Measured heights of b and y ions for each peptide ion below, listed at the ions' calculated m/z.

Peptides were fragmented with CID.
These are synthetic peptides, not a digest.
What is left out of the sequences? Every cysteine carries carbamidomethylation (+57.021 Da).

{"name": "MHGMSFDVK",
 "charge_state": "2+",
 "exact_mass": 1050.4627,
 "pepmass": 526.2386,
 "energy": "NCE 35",
 "peaks": {"147.113": [1, "y1"], "229.088": [3, "b4^2+"], "246.181": [47, "y2"], "269.107": [53, "b2"], "298.158": [1, "y5^2+"], "326.128": [6, "b3"], "346.138": [1, "b6^2+"], "361.208": [2, "y3"], "392.189": [1, "y7^2+"], "453.186": [7, "b8^2+"], "457.169": [5, "b4"], "460.718": [54, "y8^2+"], "508.277": [41, "y4"], "544.201": [4, "b5"], "595.309": [7, "y5"], "691.269": [2, "b6"], "726.349": [7, "y6"], "783.371": [100, "y7"], "806.296": [80, "b7"], "905.364": [12, "b8"], "920.429": [7, "y8"]}}

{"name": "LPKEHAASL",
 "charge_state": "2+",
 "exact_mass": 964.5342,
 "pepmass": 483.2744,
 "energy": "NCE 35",
 "peaks": {"211.144": [4, "b2"], "219.134": [14, "y2"], "234.644": [1, "b4^2+"], "290.171": [2, "y3"], "314.158": [1, "y6^2+"], "338.692": [2, "b6^2+"], "339.239": [3, "b3"], "361.208": [11, "y4"], "374.211": [19, "b7^2+"], "378.206": [15, "y7^2+"], "417.727": [60, "b8^2+"], "426.732": [100, "y8^2+"], "468.282": [3, "b4"], "498.267": [3, "y5"], "605.341": [9, "b5"], "627.310": [3, "y6"], "676.378": [11, "b6"], "747.415": [20, "b7"], "755.405": [15, "y7"], "834.447": [3, "b8"], "852.457": [12, "y8"]}}

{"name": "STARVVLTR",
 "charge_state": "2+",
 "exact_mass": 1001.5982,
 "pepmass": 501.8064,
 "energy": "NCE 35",
 "peaks": {"175.119": [52, "y1"], "189.087": [10, "b2"], "258.150": [2, "b5^2+"], "260.124": [3, "b3"], "276.167": [18, "y2"], "294.197": [4, "y5^2+"], "307.685": [1, "b6^2+"], "364.227": [14, "b7^2+"], "372.248": [21, "y6^2+"], "389.251": [41, "y3"], "407.767": [24, "y7^2+"], "414.751": [4, "b8^2+"], "416.225": [31, "b4"], "458.290": [8, "y8^2+"], "488.319": [73, "y4"], "515.294": [11, "b5"], "587.388": [100, "y5"], "614.362": [48, "b6"], "727.446": [79, "b7"], "743.489": [1, "y6"], "814.526": [1, "y7"], "828.494": [57, "b8"]}}

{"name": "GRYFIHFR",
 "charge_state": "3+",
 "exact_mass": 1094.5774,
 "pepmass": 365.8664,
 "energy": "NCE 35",
 "peaks": {"161.597": [1, "y2^2+"], "175.119": [6, "y1"], "214.130": [3, "b2"], "230.127": [65, "y3^2+"], "262.634": [1, "b4^2+"], "286.669": [7, "y4^2+"], "319.176": [2, "b5^2+"], "322.187": [79, "y2"], "360.203": [11, "y5^2+"], "377.193": [7, "b3"], "387.706": [28, "b6^2+"], "441.735": [9, "y6^2+"], "459.246": [100, "y3"], "461.240": [4, "b7^2+"], "519.785": [1, "y7^2+"], "524.262": [60, "b4"], "572.330": [7, "y4"], "637.346": [38, "b5"], "719.399": [1, "y5"], "774.405": [1, "b6"], "882.462": [1, "y6"]}}

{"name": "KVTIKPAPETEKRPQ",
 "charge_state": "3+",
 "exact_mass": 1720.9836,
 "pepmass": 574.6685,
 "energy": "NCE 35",
 "peaks": {"165.113": [1, "b3^2+"], "228.171": [5, "b2"], "244.129": [4, "y2"], "264.666": [2, "y4^2+"], "329.188": [3, "y5^2+"], "329.218": [3, "b3"], "369.747": [1, "b7^2+"], "379.711": [16, "y6^2+"], "400.230": [6, "y3"], "418.274": [1, "b8^2+"], "442.302": [10, "b4"], "444.233": [1, "y7^2+"], "482.795": [3, "b9^2+"], "492.759": [53, "y8^2+"], "528.278": [24, "y9^2+"], "528.325": [24, "y4"], "576.804": [12, "y10^2+"], "597.840": [3, "b11^2+"], "640.852": [29, "y11^2+"], "657.368": [8, "y5"], "661.888": [3, "b12^2+"], "667.450": [1, "b6"], "697.394": [14, "y12^2+"], "738.487": [19, "b7"], "739.938": [23, "b13^2+"], "747.917": [100, "y13^2+"], "758.416": [16, "y6"], "788.464": [23, "b14^2+"], "797.452": [65, "y14^2+"], "835.540": [1, "b8"], "887.458": [3, "y7"], "964.583": [6, "b9"], "984.511": [10, "y8"], "1055.548": [2, "y9"], "1065.630": [1, "b10"], "1152.601": [25, "y10"], "1194.673": [1, "b11"], "1280.696": [1, "y11"], "1322.768": [1, "b12"], "1393.780": [1, "y12"]}}

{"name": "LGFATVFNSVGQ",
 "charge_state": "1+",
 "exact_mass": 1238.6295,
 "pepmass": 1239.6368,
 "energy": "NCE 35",
 "peaks": {"389.218": [3, "b4"], "390.198": [2, "y4"], "490.266": [2, "b5"], "504.241": [6, "y5"], "589.334": [17, "b6"], "651.310": [80, "y6"], "736.403": [22, "b7"], "750.378": [16, "y7"], "850.446": [31, "b8"], "851.426": [20, "y8"], "922.463": [9, "y9"], "937.478": [38, "b9"], "1036.546": [100, "b10"], "1069.531": [11, "y10"], "1093.568": [57, "b11"], "1126.553": [3, "y11"]}}

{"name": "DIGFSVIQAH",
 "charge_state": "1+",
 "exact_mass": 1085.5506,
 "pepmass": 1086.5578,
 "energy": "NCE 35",
 "peaks": {"355.172": [11, "y3"], "433.208": [5, "b4"], "468.257": [31, "y4"], "520.240": [3, "b5"], "567.325": [13, "y5"], "619.309": [20, "b6"], "654.357": [16, "y6"], "732.393": [26, "b7"], "801.425": [10, "y7"], "858.447": [47, "y8"], "860.451": [21, "b8"], "931.488": [100, "b9"], "971.531": [68, "y9"]}}

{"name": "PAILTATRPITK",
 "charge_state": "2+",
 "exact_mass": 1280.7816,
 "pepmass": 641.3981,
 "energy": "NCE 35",
 "peaks": {"248.160": [6, "y2"], "282.181": [38, "b3"], "358.227": [1, "y6^2+"], "361.245": [1, "y3"], "393.745": [1, "y7^2+"], "395.265": [17, "b4"], "412.753": [3, "b8^2+"], "444.269": [3, "y8^2+"], "458.297": [29, "y4"], "461.279": [2, "b9^2+"], "496.313": [15, "b5"], "500.811": [6, "y9^2+"], "517.821": [3, "b10^2+"], "557.353": [40, "y10^2+"], "567.350": [8, "b6"], "568.345": [10, "b11^2+"], "592.872": [15, "y11^2+"], "614.398": [18, "y5"], "668.398": [5, "b7"], "715.446": [35, "y6"], "786.483": [52, "y7"], "824.499": [40, "b8"], "887.531": [100, "y8"], "921.552": [1, "b9"], "1000.615": [53, "y9"], "1034.636": [23, "b10"], "1113.699": [11, "y10"], "1135.683": [15, "b11"], "1184.736": [3, "y11"]}}

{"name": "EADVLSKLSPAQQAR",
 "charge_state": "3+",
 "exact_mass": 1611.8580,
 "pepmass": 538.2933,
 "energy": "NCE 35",
 "peaks": {"175.119": [2, "y1"], "201.087": [4, "b2"], "246.156": [4, "y2"], "287.159": [1, "y5^2+"], "316.114": [10, "b3"], "335.685": [64, "y6^2+"], "372.200": [2, "b7^2+"], "374.215": [6, "y3"], "379.201": [17, "y7^2+"], "415.182": [9, "b4"], "428.742": [9, "b8^2+"], "472.258": [39, "b9^2+"], "499.791": [15, "y9^2+"], "502.273": [41, "y4"], "520.785": [32, "b10^2+"], "528.266": [6, "b5"], "543.307": [11, "y10^2+"], "556.303": [8, "b11^2+"], "573.310": [18, "y5"], "599.849": [100, "y11^2+"], "615.298": [12, "b6"], "620.333": [15, "b12^2+"], "649.383": [14, "y12^2+"], "670.363": [57, "y6"], "684.362": [13, "b13^2+"], "706.896": [21, "y13^2+"], "719.880": [6, "b14^2+"], "742.415": [39, "y14^2+"], "743.393": [11, "b7"], "757.395": [27, "y7"], "856.477": [6, "b8"], "870.479": [9, "y8"], "943.509": [5, "b9"], "1040.562": [1, "b10"], "1297.759": [1, "y12"]}}

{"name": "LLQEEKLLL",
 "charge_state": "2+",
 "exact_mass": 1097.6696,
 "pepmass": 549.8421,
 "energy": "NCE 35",
 "peaks": {"227.175": [21, "b2"], "245.186": [19, "y2"], "308.207": [1, "y5^2+"], "355.234": [23, "b3"], "358.270": [2, "y3"], "371.211": [3, "b6^2+"], "427.753": [60, "b7^2+"], "436.758": [84, "y7^2+"], "484.277": [100, "b4"], "484.295": [100, "b8^2+"], "486.365": [8, "y4"], "493.300": [8, "y8^2+"], "613.319": [20, "b5"], "615.408": [14, "y5"], "741.414": [13, "b6"], "744.450": [33, "y6"], "854.498": [83, "b7"], "872.509": [44, "y7"], "967.582": [74, "b8"], "985.593": [2, "y8"]}}

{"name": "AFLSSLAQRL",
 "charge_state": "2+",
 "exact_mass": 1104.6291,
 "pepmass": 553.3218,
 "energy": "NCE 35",
 "peaks": {"219.113": [29, "b2"], "288.203": [13, "y2"], "332.197": [17, "b3"], "344.211": [1, "y6^2+"], "387.727": [1, "y7^2+"], "416.262": [21, "y3"], "419.229": [19, "b4"], "444.269": [73, "y8^2+"], "487.299": [100, "y4"], "487.775": [100, "b9^2+"], "506.261": [11, "b5"], "517.803": [5, "y9^2+"], "600.383": [39, "y5"], "619.345": [17, "b6"], "687.415": [61, "y6"], "690.382": [9, "b7"], "774.447": [71, "y7"], "818.441": [7, "b8"], "887.531": [26, "y8"], "974.542": [2, "b9"]}}

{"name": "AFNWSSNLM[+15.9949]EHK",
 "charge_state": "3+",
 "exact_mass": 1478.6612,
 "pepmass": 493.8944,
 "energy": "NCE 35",
 "peaks": {"147.113": [1, "y1"], "207.111": [1, "y3^2+"], "219.113": [15, "b2"], "280.628": [1, "y4^2+"], "284.172": [1, "y2"], "333.156": [4, "b3"], "337.171": [1, "y5^2+"], "394.192": [1, "y6^2+"], "413.214": [1, "y3"], "437.708": [2, "y7^2+"], "481.224": [18, "y8^2+"], "519.235": [2, "b4"], "560.250": [1, "y4"], "574.264": [20, "y9^2+"], "606.267": [1, "b5"], "631.285": [100, "y10^2+"], "673.334": [1, "y5"], "704.819": [6, "y11^2+"], "787.377": [1, "y6"], "807.342": [1, "b7"], "874.409": [1, "y7"], "920.426": [1, "b8"], "961.441": [1, "y8"], "1196.504": [1, "b10"]}}